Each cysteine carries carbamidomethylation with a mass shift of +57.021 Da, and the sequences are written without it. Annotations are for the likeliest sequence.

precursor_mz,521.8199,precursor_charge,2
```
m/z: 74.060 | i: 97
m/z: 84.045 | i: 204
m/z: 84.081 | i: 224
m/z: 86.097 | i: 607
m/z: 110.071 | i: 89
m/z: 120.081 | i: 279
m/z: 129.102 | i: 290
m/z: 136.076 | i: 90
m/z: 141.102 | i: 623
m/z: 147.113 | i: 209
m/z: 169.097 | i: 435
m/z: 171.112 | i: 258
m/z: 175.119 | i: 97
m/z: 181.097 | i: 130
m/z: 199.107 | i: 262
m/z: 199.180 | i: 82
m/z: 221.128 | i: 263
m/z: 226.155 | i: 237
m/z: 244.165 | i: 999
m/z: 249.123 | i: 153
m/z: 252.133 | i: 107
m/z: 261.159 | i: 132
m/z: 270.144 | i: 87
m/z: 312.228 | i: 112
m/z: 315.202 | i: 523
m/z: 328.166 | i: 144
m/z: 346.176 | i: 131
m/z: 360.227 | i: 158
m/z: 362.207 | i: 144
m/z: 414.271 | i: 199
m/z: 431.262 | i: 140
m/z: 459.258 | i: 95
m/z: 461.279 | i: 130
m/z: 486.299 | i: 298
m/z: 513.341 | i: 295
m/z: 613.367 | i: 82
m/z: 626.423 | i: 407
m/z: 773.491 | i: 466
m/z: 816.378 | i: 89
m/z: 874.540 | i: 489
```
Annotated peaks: 74.060 = imm. T, 84.081 = imm. K-NH3, 86.097 = imm. L/I, 120.081 = imm. F, 129.102 = y1-H2O, 141.102 = a2, 147.113 = y1, 169.097 = b2, 171.112 = int(VA), 181.097 = int(PT-H2O), 199.107 = int(PT), 221.128 = int(TF-CO), 226.155 = y2-H2O, 244.165 = y2, 249.123 = int(TF), 252.133 = b3-H2O, 261.159 = int(FL), 270.144 = b3, 312.228 = int(LVV), 315.202 = y3, 328.166 = int(PTF-H2O), 346.176 = int(PTF), 360.227 = int(FLV), 362.207 = int(TFL), 414.271 = y4, 459.258 = int(PTFL), 486.299 = y9^2, 513.341 = y5, 626.423 = y6, 773.491 = y7, 874.540 = y8
Possible sequences:
#1 APTFLVVAPK, high
Calculated monoisotopic mass: 1041.6223 Da; Explained intensity: 90%; Bond coverage: 9 of 9; Organism: Mytilus edulis; Neutral mass: 1041.625 Da; Order not fixed by the main ion series: none

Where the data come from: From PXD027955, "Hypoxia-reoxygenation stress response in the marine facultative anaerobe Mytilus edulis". Origin (species): Mytilus edulis. Proteolysis was carried out with trypsin. MS instrument: Q Exactive.